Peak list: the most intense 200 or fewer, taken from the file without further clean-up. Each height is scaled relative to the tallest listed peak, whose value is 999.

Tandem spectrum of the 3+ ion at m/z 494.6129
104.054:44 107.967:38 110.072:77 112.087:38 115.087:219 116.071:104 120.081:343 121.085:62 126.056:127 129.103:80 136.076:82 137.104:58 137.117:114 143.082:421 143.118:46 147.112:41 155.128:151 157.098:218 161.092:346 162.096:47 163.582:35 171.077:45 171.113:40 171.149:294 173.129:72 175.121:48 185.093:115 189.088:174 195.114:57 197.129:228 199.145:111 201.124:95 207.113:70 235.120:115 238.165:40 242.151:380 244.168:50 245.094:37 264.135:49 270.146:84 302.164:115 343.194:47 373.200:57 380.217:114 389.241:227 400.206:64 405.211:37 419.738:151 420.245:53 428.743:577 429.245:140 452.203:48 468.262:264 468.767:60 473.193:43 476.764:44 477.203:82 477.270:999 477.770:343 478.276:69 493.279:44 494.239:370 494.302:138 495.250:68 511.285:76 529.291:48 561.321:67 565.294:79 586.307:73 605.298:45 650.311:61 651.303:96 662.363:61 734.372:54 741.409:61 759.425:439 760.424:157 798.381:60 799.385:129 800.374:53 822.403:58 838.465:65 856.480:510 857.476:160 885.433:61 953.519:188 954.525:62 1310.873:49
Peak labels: {"110.07": "Imm-H", "115.09": "a(2)", "137.12": "y(1)-H2O", "143.08": "b(2)", "143.12": "int. AV-CO", "155.13": "y(1)", "157.10": "int. SP-CO", "161.09": "int. TS-CO", "162.10": "int. TS-CO isotope", "171.08": "int. TS-H2O", "171.11": "int. AV", "171.15": "int. VV-CO", "173.13": "int. VT-CO", "185.09": "int. SP", "189.09": "int. TS", "195.11": "int. PP", "199.15": "int. VV", "201.12": "int. VT", "235.12": "int. PH", "242.15": "b(3)", "270.15": "int. TAP", "380.22": "y(7)^2", "389.24": "y(3)", "419.74": "y(8)-H2O^2", "428.74": "y(8)^2", "429.25": "y(8)^2 isotope", "468.26": "y(9)-H2O^2", "468.77": "y(9)-H2O^2 isotope", "477.27": "y(9)^2", "477.77": "y(9)^2 isotope", "478.28": "y(9)^2 2nd isotope", "511.29": "b(6)-H2O", "561.32": "y(5)", "662.36": "y(6)", "741.41": "y(7)-H2O", "759.43": "y(7)", "760.42": "y(7) isotope", "838.47": "y(8)-H2O", "856.48": "y(8)", "953.52": "y(9)", "954.53": "y(9) isotope"}
Peptide matches:
* AAVVTSPPPTTAPHK[Label:13C(6)15N(2)] (prob. 0.99)
PTMs: a heavy SILAC label on K15
Theoretical neutral mass: 1480.8129 Da
Precursor error: +2.7 ppm
Share of listed intensity explained: 67%
Cleavages seen: 9 of 14
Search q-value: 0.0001
Organism: Homo sapiens

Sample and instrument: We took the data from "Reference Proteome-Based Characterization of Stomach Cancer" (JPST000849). The sample was prepared from Homo sapiens. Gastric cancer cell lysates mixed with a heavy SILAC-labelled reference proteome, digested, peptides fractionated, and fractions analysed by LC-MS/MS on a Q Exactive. Conditions of this sample: strain: MKN-74; material: cells; health: stomach cancer; fraction: fraction 7. Proteins were digested with trypsin. Setup: Q Exactive, HCD.